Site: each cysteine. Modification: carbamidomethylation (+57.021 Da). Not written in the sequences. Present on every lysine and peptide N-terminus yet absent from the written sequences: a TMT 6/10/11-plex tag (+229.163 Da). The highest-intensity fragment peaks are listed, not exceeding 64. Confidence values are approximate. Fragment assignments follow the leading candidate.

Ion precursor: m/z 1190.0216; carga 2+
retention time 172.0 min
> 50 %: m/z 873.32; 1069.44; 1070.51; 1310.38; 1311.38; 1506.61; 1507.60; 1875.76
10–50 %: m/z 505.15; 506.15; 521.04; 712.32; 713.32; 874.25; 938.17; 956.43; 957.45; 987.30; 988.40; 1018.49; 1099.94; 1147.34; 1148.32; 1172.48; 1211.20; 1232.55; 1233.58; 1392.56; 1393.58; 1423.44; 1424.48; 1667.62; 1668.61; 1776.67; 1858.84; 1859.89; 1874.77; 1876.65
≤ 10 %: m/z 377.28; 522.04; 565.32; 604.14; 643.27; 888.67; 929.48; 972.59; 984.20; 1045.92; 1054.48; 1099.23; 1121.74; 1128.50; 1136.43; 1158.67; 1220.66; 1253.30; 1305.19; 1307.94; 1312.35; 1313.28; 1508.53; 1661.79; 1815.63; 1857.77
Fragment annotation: 377.28 -> b1; 505.15 -> y3; 506.15 -> y3+i; 565.32 -> b3; 604.14 -> y4; 712.32 -> b4; 713.32 -> b4+i; 873.32 -> y7; 874.25 -> y7+i; 956.43 -> b6; 957.45 -> b6+i; 987.30 -> y8; 988.40 -> y8+i; 1069.44 -> b7; 1070.51 -> b7+i; 1147.34 -> y9; 1148.32 -> y9+i; 1232.55 -> b8; 1310.38 -> y10; 1311.38 -> y10+i; 1392.56 -> b9; 1423.44 -> y11; 1506.61 -> b10; 1667.62 -> y13; 1857.77 -> b14-NH3; 1874.77 -> b14
ID: FSTM[+15.9949]PFLYCNPGDVCYY
Certainty: 98%
Lower-ranked matches: none
Modified residues: oxidation on M4
Monoisotopic mass: 2378.0261 Da
Matched intensity: 55%
Bonds covered: 10 of 16
From protein: Collagen alpha-2(IV) chain (COL4A2, P08572)
Position in protein: 1541-1557
Species: Homo sapiens
Termini: one end was not made by the enzyme
Stretches of unproven order: S2-T3, P5-F6, P11-D13, C15-Y17

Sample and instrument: The sample was sourced from Homo sapiens. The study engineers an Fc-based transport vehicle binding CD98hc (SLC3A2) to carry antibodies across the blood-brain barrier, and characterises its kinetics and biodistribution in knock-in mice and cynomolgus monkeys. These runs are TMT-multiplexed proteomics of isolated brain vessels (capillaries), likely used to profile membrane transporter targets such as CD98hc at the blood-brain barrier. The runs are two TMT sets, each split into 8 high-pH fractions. Digestion protease: trypsin. The fragmentation method was CID, and the measurements were made on Orbitrap Fusion. Fragment m/z values are accurate only to about 0.5.